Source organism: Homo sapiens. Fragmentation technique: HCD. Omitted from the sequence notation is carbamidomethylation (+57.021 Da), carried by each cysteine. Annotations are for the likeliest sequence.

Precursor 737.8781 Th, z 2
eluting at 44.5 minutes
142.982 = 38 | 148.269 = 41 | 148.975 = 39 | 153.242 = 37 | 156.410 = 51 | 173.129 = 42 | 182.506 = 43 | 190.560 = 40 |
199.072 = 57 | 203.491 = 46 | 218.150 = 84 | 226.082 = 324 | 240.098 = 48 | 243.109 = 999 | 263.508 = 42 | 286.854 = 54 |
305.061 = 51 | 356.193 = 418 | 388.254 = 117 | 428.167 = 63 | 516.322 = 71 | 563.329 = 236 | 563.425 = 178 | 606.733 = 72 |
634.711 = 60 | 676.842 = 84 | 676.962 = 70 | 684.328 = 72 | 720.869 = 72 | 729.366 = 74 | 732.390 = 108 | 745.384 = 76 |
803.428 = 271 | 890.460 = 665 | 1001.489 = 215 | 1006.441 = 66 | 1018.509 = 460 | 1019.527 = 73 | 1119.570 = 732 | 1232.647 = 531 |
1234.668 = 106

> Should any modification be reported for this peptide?
No modification to report.

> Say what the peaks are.
y2 +AK = 218.150, y4 +GL = 388.254, y7 +SEQ = 732.390, y8 +A = 803.428, y9 +S = 890.460, y10 +Q = 1018.509, y11 +T = 1119.570, y12 +L = 1232.647, b2 +NQ = 243.109, b3 +L = 356.193, y10-NH3 = 1001.489, b2-NH3 = 226.082, precursor-NH3++ = 729.366

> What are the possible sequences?
NQLTQSASEQGLAK (99%)